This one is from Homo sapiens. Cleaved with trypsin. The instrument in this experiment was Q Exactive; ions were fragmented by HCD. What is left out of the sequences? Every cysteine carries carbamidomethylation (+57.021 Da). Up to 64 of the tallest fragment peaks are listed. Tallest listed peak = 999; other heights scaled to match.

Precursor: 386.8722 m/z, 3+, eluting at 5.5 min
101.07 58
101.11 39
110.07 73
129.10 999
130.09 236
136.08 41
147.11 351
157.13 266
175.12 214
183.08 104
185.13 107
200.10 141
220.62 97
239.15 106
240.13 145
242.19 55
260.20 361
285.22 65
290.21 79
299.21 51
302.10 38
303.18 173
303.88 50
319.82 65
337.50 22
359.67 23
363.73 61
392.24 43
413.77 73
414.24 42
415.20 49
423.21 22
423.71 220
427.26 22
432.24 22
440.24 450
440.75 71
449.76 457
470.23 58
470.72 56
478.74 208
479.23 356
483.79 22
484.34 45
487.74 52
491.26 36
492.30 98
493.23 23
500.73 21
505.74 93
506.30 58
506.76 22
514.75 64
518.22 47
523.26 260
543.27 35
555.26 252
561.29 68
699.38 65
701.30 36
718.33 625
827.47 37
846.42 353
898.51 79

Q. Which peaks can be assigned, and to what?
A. 175.12 [y1]; 303.18 [y2]; 440.24 [y3]; 220.62 [y3 2+]; 555.26 [y4]; 718.33 [y5]; 359.67 [y5 2+]; 846.42 [y6]; 423.71 [y6 2+]; 487.74 [y7 2+]; 523.26 [y8 2+]; 185.13 [b2]; 423.21 [y3-NH3]; 701.30 [y5-NH3]; 415.20 [y6-NH3 2+]; 478.74 [y7-H2O 2+]; 479.23 [y7-NH3 2+]; 514.75 [y8-NH3 2+]; 157.13 [a2]; 200.10 [AQ internal]; 491.26 [AQKY internal]; 101.07 [imm(Q)]; 101.11 [imm(K)]; 110.07 [imm(H)]; 136.08 [imm(Y)]

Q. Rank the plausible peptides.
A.
1. LAQKYDHQR (99%)